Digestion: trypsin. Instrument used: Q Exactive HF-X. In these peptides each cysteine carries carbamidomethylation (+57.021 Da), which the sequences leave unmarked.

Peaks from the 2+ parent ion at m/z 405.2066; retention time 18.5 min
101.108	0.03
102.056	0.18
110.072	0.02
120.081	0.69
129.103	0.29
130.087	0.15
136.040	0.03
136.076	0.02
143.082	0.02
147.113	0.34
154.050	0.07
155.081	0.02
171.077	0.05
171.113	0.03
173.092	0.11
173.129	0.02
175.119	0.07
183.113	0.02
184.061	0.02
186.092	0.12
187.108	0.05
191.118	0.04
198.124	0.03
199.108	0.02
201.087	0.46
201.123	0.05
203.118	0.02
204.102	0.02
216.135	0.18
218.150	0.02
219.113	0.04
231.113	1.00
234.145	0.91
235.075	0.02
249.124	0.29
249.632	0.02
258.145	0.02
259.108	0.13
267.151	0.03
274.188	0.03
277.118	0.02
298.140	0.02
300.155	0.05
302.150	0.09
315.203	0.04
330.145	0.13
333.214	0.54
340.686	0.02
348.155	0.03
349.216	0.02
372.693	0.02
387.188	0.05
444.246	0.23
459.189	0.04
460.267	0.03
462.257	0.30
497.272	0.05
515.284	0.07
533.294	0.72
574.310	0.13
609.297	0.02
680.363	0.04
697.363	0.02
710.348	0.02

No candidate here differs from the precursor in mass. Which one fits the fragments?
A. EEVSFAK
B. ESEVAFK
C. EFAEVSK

Option C, EFAEVSK.

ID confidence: secure
Ions assigned:
imm K	101.108
a1	102.056
imm F	120.081
y1-H2O	129.103
y1-NH3	130.087
y1	147.113
internal AE-CO	173.092
internal VS	187.108
internal FA-CO	191.118
internal AE	201.087
y2-H2O	216.135
internal FA	219.113
y2	234.145
a2	249.124
y5-H2O^2	258.145
b2-H2O	259.108
y5^2	267.151
b2	277.118
internal AEV	300.155
y3-H2O	315.203
b3-H2O	330.145
y3	333.214
y6^2	340.686
b3	348.155
internal AEVS	387.188
y4-H2O	444.246
b4-H2O	459.189
y4	462.257
y5-H2O	515.284
y5	533.294
y6	680.363